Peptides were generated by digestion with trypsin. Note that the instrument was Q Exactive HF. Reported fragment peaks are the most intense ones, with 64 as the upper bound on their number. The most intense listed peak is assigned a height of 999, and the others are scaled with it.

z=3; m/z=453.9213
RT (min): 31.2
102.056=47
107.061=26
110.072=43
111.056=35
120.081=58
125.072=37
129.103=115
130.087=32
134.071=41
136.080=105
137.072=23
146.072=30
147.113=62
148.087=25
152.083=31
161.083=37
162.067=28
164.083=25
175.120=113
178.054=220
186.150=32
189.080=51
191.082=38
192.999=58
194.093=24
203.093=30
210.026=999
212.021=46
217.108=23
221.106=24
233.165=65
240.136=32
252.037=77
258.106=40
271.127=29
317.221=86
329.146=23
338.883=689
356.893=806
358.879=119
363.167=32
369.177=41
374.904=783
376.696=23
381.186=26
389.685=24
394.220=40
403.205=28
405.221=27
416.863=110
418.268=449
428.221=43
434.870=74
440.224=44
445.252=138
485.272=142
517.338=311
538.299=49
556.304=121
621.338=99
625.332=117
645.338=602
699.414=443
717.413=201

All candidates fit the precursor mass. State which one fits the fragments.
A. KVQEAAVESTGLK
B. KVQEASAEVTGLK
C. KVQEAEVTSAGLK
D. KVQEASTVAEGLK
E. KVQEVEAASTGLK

Which one? B, KVQEASAEVTGLK. How many b and y ions does each candidate match? 5 for A, 7 for B, 4 for C, 5 for D and 4 for E.

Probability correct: 0.99
Peak identities:
102.056	immonium E
129.103	y1-H2O
130.087	y1-NH3
147.113	y1
317.221	y3
329.146	internal QEA
394.220	y8-NH3 2+
418.268	y4
485.272	b4
517.338	y5
538.299	b5-H2O
556.304	b5
625.332	b6-H2O
699.414	y7-H2O
717.413	y7